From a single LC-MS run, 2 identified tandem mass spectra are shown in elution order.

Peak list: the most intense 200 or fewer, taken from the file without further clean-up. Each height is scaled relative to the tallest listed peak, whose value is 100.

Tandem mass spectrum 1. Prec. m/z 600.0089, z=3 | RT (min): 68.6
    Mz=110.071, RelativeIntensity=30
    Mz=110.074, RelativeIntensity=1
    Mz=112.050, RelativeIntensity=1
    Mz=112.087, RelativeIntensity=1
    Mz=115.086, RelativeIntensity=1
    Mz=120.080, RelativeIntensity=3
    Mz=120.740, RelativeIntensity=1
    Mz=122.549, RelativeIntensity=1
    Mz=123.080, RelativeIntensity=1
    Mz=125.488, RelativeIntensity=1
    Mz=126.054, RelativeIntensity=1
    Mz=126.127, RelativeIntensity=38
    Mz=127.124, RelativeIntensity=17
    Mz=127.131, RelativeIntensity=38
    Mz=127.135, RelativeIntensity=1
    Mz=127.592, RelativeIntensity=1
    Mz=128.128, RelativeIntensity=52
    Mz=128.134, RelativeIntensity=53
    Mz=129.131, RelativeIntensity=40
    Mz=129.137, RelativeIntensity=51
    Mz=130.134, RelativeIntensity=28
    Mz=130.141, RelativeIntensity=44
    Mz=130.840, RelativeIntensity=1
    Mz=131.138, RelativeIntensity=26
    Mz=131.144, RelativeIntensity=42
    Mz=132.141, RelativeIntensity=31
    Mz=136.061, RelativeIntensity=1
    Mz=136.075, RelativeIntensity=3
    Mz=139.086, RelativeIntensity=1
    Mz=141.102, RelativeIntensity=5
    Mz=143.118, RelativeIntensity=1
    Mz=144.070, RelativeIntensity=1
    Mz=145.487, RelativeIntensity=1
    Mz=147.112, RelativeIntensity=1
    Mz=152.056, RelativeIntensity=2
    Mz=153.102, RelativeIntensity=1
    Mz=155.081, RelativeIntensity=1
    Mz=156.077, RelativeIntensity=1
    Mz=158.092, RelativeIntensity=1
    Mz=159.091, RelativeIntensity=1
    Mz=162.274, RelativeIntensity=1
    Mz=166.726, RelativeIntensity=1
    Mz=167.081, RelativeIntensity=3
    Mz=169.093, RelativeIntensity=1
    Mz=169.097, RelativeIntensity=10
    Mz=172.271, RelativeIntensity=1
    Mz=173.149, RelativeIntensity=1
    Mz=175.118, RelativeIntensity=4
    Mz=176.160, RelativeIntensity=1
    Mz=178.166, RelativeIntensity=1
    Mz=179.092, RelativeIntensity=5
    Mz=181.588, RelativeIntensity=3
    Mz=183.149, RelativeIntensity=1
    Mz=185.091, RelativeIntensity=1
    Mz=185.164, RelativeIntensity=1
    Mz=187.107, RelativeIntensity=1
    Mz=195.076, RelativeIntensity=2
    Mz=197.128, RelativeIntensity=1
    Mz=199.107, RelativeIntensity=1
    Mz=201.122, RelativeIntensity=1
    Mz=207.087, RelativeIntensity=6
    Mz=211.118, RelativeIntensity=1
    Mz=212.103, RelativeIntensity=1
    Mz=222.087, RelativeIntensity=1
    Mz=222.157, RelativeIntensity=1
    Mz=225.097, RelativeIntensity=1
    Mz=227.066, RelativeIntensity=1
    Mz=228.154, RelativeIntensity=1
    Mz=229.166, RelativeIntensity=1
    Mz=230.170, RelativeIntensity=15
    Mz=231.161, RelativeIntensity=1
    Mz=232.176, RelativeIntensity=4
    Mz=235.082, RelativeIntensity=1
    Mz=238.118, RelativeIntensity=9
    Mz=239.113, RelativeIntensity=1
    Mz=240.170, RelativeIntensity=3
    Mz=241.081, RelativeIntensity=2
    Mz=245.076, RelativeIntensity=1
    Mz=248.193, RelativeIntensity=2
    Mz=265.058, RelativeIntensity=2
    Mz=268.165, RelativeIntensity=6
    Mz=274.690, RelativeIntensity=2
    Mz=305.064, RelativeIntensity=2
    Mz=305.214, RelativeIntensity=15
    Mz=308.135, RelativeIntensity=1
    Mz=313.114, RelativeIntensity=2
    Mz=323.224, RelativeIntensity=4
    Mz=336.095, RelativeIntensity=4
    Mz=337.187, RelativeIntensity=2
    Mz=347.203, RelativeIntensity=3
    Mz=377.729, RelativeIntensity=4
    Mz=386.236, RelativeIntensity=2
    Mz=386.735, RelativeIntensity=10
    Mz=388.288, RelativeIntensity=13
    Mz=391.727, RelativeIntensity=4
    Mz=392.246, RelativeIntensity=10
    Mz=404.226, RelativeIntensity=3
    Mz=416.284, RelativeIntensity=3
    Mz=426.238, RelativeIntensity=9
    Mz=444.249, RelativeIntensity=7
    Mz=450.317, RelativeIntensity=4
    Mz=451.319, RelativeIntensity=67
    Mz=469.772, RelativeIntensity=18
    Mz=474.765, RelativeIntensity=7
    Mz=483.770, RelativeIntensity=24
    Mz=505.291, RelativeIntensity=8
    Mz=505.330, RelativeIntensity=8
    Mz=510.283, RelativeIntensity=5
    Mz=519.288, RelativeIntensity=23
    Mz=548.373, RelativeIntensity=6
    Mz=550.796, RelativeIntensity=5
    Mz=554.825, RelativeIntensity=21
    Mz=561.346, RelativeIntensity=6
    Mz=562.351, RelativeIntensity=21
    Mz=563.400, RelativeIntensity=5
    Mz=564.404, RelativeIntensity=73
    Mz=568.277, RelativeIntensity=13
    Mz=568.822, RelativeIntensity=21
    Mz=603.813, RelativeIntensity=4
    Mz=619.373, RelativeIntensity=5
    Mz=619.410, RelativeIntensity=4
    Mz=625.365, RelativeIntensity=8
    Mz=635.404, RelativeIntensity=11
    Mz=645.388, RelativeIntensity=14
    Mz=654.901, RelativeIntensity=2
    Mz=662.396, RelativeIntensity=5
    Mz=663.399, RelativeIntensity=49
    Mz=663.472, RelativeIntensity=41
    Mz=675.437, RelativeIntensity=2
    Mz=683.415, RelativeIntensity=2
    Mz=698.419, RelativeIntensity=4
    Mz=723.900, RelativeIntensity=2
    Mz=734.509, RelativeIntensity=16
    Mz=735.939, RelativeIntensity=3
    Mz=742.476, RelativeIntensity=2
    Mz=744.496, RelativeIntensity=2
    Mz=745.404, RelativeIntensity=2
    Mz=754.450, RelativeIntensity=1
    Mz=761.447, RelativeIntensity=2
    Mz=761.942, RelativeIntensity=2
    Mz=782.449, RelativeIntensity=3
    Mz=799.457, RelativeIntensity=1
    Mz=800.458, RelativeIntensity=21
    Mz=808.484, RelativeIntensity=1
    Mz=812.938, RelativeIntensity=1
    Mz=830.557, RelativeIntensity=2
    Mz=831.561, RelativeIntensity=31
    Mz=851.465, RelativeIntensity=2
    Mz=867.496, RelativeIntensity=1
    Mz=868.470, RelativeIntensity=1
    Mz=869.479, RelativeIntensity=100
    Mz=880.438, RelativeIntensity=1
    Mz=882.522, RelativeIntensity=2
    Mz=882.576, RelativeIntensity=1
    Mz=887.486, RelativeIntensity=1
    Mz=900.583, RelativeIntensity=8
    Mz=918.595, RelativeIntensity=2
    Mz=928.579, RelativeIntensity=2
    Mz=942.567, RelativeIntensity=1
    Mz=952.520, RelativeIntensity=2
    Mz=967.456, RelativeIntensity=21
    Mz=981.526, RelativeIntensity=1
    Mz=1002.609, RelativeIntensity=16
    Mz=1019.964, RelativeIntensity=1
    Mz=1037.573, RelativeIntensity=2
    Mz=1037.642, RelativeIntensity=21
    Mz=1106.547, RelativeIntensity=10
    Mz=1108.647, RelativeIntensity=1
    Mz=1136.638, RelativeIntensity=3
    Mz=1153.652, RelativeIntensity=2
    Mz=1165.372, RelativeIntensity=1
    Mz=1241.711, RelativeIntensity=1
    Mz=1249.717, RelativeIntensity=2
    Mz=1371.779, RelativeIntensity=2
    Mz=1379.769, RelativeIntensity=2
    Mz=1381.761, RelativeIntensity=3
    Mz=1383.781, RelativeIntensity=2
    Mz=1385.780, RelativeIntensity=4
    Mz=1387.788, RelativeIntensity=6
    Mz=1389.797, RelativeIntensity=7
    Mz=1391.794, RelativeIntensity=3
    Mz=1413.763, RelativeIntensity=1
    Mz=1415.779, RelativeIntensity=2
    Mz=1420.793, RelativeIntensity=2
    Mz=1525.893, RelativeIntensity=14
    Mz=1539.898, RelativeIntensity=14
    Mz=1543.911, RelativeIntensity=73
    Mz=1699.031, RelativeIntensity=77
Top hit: (+304.21)-SLGTHS(+79.97)PAVLK(+304.21) (very strong, 99%)
Mods: a TMTpro tag on the N-terminus, phosphorylation on S6 and a TMTpro tag on K11
Chemical formula: C65[13C]14H135N16[15N]4O24P
Matched intensity: 67%
Peak identities: immonium H (110.071) | tag reporter (126.127) | tag reporter (127.124) | tag reporter (127.131) | tag reporter (127.135) | tag reporter (128.128) | tag reporter (128.134) | tag reporter (129.131) | tag reporter (129.137) | tag reporter (130.134) | tag reporter (130.141) | tag reporter (131.138) | tag reporter (131.144) | tag reporter (132.141) | internal-PA-CO (141.102) | internal-PA (169.097) | internal-TH-CO (211.118) | internal-TH (239.113) | internal-S(+79.97)P (265.058) | internal-PAV (268.165) | internal-HS(+79.97) (305.064) | tag ion (305.214) | internal-S(+79.97)PA (336.095) | b5-H2O++ (391.727) | b1 (392.246) | y5++ (416.284) | y1 (451.319) | b7-H3PO4++ (483.770) | b2 (505.330) | b8-H3PO4++ (519.288) | b3 (562.351) | y2 (564.404) | b8++ (568.277) | b9-H3PO4++ (568.822) | b10-H3PO4++ (625.365) | a4 (635.404) | b4-H2O (645.388) | y10-H3PO4++ (654.901) | b4 (663.399) | y3 (663.472) | y4 (734.509) | b5-H2O (782.449) | b5 (800.458) | y5 (831.561) | b6-H3PO4 (869.479) | y6-H3PO4 (900.583) | b6 (967.456) | y6-NH3 (981.526) | b8-H3PO4 (1037.573) | y7-H3PO4 (1037.642) | b9-H3PO4 (1136.638) | b10-H3PO4 (1249.717)

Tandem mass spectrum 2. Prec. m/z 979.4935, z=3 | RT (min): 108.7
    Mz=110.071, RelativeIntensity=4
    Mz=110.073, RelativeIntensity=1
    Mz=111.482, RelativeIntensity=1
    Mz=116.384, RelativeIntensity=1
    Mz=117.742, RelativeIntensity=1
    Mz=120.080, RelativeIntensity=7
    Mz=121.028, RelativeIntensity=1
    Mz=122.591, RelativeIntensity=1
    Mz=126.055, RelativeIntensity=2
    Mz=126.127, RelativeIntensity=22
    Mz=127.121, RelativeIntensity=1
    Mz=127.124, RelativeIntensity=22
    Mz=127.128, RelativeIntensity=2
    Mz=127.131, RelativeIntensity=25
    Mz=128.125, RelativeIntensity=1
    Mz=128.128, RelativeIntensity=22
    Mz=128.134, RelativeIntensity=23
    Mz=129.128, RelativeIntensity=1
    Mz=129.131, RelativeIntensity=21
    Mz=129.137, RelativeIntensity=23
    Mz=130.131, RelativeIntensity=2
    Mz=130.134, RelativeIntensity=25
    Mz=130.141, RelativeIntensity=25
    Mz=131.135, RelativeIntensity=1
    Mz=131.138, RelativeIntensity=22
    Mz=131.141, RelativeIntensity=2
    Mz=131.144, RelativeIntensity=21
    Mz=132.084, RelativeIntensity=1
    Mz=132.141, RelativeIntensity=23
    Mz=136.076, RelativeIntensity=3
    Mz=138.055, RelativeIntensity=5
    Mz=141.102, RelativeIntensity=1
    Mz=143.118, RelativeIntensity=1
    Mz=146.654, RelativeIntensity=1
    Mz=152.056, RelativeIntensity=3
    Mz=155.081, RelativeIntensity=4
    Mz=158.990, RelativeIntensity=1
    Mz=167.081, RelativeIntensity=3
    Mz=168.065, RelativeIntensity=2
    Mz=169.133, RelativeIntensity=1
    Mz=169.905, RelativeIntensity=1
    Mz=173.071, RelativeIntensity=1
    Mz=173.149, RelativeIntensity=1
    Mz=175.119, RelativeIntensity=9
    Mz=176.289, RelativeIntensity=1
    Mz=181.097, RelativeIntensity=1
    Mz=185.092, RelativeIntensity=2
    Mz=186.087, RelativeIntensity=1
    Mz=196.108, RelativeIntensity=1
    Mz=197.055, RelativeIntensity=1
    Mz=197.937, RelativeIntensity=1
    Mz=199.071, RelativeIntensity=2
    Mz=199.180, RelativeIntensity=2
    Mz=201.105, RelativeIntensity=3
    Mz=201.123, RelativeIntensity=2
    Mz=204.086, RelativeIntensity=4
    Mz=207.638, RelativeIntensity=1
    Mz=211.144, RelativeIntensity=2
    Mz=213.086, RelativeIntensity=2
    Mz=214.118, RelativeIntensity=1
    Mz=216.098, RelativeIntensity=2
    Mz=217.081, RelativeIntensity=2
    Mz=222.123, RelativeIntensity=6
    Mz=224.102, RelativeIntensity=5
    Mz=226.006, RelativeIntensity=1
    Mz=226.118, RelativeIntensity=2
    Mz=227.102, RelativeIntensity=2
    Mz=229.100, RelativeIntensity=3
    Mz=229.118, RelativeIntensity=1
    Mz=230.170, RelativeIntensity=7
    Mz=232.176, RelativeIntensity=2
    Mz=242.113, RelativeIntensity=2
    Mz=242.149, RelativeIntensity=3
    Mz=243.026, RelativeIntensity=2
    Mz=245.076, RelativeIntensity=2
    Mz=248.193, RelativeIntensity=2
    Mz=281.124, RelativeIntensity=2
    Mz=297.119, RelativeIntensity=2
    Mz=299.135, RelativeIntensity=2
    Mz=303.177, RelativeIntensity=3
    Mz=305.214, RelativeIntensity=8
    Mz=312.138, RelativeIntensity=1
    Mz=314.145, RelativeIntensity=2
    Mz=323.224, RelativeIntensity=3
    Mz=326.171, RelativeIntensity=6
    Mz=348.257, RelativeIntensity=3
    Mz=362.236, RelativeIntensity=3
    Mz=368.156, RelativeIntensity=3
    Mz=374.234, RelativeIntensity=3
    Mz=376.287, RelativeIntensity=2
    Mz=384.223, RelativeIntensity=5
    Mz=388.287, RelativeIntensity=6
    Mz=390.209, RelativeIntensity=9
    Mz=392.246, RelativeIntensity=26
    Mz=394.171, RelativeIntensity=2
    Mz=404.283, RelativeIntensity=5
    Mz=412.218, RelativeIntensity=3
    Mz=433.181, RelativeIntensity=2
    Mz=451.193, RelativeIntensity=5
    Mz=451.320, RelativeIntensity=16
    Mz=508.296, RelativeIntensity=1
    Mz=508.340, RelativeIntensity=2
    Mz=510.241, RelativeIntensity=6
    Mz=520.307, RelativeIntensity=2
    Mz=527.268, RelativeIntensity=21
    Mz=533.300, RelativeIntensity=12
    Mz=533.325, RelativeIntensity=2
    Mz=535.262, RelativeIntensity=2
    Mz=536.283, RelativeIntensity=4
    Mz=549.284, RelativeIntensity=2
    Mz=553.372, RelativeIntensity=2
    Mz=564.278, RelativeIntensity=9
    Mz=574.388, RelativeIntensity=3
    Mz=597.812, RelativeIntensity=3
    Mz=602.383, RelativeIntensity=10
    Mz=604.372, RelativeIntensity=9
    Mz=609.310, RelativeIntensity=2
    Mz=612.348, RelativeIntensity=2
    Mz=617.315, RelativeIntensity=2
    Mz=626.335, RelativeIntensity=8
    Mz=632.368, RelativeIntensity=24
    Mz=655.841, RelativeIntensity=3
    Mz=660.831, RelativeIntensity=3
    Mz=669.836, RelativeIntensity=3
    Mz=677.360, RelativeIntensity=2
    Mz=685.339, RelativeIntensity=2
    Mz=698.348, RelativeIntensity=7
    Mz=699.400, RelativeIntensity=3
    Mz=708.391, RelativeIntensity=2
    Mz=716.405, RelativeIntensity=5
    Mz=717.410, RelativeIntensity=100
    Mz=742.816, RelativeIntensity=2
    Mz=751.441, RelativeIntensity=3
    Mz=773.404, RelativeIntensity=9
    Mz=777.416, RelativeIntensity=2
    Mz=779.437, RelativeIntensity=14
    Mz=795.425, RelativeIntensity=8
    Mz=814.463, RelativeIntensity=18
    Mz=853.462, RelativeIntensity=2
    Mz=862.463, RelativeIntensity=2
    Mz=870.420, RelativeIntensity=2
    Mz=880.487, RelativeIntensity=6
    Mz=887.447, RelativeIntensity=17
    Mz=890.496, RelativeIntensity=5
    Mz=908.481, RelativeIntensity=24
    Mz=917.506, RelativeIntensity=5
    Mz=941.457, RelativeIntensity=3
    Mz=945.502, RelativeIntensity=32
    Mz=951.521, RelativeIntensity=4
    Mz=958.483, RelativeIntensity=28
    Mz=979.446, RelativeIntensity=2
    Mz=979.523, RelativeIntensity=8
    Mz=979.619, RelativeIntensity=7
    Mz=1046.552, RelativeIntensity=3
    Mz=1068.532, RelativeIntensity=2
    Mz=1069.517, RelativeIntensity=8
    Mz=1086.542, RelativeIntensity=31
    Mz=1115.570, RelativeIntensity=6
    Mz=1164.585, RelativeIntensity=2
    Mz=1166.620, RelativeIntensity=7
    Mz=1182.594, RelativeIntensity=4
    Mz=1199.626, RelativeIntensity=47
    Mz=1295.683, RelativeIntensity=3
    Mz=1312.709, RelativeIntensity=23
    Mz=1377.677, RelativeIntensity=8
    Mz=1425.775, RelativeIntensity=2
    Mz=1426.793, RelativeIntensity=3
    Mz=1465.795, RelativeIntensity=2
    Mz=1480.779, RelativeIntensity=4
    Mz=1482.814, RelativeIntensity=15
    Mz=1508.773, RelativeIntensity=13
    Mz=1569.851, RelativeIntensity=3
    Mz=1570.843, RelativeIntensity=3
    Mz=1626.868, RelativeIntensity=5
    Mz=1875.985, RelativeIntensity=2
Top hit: (+304.21)-SPLDPMTS(+79.97)PGSGLILQANFVHSQR (very strong, 98%)
Mods: a TMTpro tag on the N-terminus and phosphorylation on S8
Chemical formula: C119[13C]7H204N33[15N]2O41PS
Matched intensity: 69%
Peak identities: immonium H (110.071) | immonium F (120.080) | tag reporter (126.127) | tag reporter (127.121) | tag reporter (127.124) | tag reporter (127.128) | tag reporter (127.131) | tag reporter (128.125) | tag reporter (128.128) | tag reporter (128.134) | tag reporter (129.128) | tag reporter (129.131) | tag reporter (129.137) | tag reporter (130.131) | tag reporter (130.134) | tag reporter (130.141) | tag reporter (131.135) | tag reporter (131.138) | tag reporter (131.141) | tag reporter (131.144) | tag reporter (132.141) | internal-PG (155.081) | y1 (175.119) | internal-DP-CO (185.092) | internal-AN (186.087) | internal-PM-CO (201.105) | internal-LD-CO (201.123) | internal-PL (211.144) | internal-DP (213.086) | internal-SQ (216.098) | internal-PGS-H2O (224.102) | internal-PM (229.100) | internal-LD (229.118) | internal-PGS (242.113) | internal-LQ (242.149) | internal-PGSG (299.135) | y2 (303.177) | tag ion (305.214) | internal-QAN (314.145) | internal-PLD (326.171) | y3 (390.209) | b1 (392.246) | internal-PGSGL (412.218) | y4-NH3 (510.241) | y4 (527.268) | y9-NH3++ (535.262) | a3 (574.388) | b3 (602.383) | y5-NH3 (609.310) | y5 (626.335) | b4-H2O (699.400) | b4 (717.410) | y6 (773.404) | b5 (814.463) | y16-H2O++ (853.462) | y16++ (862.463) | y7-NH3 (870.420) | y7 (887.447) | a6 (917.506) | y8-NH3 (941.457) | b6 (945.502) | y8 (958.483) | b7 (1046.552) | y9-H2O (1068.532) | y9-NH3 (1069.517) | y9 (1086.542) | b8-H3PO4 (1115.570) | y10-NH3 (1182.594) | y10 (1199.626) | y11-NH3 (1295.683) | y11 (1312.709) | y13-NH3 (1465.795) | y13 (1482.814) | y14 (1569.851) | y14 M+1 (1570.843) | y15 (1626.868)

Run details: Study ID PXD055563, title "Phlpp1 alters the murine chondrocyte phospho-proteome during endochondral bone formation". In terms of species, the sample is from Mus musculus. Experimental condition: material: chondrocytes; extract: phosphopeptide enriched (Fe-NTA); fraction: 04. Cleavage enzyme: trypsin. Which instrument? Orbitrap Fusion Lumos.